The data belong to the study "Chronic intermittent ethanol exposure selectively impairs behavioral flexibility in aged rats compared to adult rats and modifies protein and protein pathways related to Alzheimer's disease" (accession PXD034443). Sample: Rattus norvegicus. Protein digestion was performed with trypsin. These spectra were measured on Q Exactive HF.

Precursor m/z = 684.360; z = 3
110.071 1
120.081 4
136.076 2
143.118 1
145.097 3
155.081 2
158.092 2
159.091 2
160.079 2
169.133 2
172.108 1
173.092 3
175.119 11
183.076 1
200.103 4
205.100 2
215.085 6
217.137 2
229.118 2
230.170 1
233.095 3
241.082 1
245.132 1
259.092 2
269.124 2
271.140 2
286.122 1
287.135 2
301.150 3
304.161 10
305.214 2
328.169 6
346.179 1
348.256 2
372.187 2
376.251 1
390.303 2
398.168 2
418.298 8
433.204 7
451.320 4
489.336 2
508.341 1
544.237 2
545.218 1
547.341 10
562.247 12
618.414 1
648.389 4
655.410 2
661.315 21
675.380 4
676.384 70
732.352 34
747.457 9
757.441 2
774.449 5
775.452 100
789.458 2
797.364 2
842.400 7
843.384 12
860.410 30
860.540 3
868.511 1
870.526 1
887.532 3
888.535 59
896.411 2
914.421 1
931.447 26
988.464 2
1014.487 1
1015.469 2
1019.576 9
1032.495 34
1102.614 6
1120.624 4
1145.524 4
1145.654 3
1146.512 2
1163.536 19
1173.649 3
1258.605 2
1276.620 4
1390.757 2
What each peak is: y1 +R at 175.12, y2 +E at 304.16, y3 +E at 433.20, y4 +E at 562.25, y5 +V at 661.32, y6 +A at 732.35, y7 +Q at 860.41, y8 +A at 931.45, y9 +T at 1032.50, y10 +M at 1163.54, y11 +L at 1276.62, b1 +(+304.21)-I at 418.30, b2 +E at 547.34, b3 +E at 676.38, b4 +V at 775.45, b5 +L at 888.54, b6 +M at 1019.58, b7 +T at 1120.62, b10 +AQA at 1390.76, y1-NH3 at 158.09, y2-NH3 at 287.14, y4-H2O at 544.24, y4-NH3 at 545.22, y7-H2O at 842.40, y7-NH3 at 843.38, y8-NH3 at 914.42, y9-H2O at 1014.49, y9-NH3 at 1015.47, y10-H2O at 1145.52, y10-NH3 at 1146.51, y11-H2O at 1258.61, b4-H2O at 757.44, b5-H2O at 870.53, b7-H2O at 1102.61, b8-H2O at 1173.65, a1 at 390.30, a3 at 648.39, a4 at 747.46, a5 at 860.54, internal TA-CO at 145.10, internal TA-H2O at 155.08, internal AQ-CO at 172.11, internal TA at 173.09, internal AQ at 200.10, internal MT-CO at 205.10, internal MT-H2O at 215.09, internal LM-CO at 217.14, internal EV at 229.12, internal MT at 233.10, internal EE-H2O at 241.08, internal LM at 245.13, internal EE at 259.09, internal AQA at 271.14, internal TAQ at 301.15, internal LMT-H2O at 328.17, internal LMT at 346.18, internal TAQA at 372.19, tag ion at 305.21
Ranked matches:
1. (+304.21)-IEEVLMTAQAVEEER - 99%
Mods: a TMTpro tag on the N-terminus
Formula: C81[13C]7H148N20[15N]2O31S
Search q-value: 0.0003
Taxon: Rattus norvegicus
Measured neutral mass: 2050.058 Da